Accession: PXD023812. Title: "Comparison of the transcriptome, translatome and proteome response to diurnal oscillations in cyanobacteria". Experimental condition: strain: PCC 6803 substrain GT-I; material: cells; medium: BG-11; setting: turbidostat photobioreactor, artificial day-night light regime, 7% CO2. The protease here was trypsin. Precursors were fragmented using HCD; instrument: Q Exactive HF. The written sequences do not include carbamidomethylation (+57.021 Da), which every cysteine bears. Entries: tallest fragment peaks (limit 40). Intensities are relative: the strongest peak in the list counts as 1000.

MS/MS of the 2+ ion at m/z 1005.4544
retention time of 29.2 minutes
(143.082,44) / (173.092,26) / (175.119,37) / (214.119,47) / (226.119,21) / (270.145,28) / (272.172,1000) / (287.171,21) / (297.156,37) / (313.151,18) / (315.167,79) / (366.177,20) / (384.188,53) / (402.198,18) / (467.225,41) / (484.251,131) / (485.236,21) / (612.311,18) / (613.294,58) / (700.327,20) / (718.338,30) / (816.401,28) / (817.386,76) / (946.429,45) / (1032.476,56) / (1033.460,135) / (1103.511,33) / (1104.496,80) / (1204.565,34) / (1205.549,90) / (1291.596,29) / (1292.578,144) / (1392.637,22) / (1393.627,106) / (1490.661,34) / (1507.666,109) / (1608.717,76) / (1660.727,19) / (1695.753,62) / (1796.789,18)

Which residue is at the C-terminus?
R = arginine.

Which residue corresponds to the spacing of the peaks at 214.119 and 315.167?
The gap is 101.048, which matches threonine (T), residue mass 101.048.

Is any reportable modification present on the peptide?
Yes. To report: deamidation on Q16.

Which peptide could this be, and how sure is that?
* AAATSTNTSTASEGFQ(+0.98)PDPR	probable

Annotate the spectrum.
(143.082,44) b2 / (173.092,26) AT internal / (175.119,37) y1 / (214.119,47) b3 / (226.119,21) unassigned / (270.145,28) unassigned / (272.172,1000) y2 / (287.171,21) a4 / (297.156,37) b4-H2O / (313.151,18) unassigned / (315.167,79) b4 / (366.177,20) unassigned / (384.188,53) b5-H2O / (402.198,18) b5 / (467.225,41) y4-NH3 / (484.251,131) y4 / (485.236,21) b6-H2O / (612.311,18) unassigned / (613.294,58) y5 / (700.327,20) b8-H2O / (718.338,30) b8 / (816.401,28) unassigned / (817.386,76) y7 / (946.429,45) y8 / (1032.476,56) unassigned / (1033.460,135) y9 / (1103.511,33) unassigned / (1104.496,80) y10 / (1204.565,34) unassigned / (1205.549,90) y11 / (1291.596,29) unassigned / (1292.578,144) y12 / (1392.637,22) unassigned / (1393.627,106) y13 / (1490.661,34) unassigned / (1507.666,109) y14 / (1608.717,76) y15 / (1660.727,19) unassigned / (1695.753,62) y16 / (1796.789,18) y17

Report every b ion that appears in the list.
b2, b3, b4, b5 and b8.

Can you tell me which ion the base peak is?
At m/z 272.172 the ion is y2, which denotes the last 2 residues (PR), charge 1+.

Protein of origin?
RNA-binding protein (slr0193, Q55765), residues 116 to 135.

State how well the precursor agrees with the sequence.
The theoretical value, m/z 1005.4560, yields a relative error of -1.6 ppm.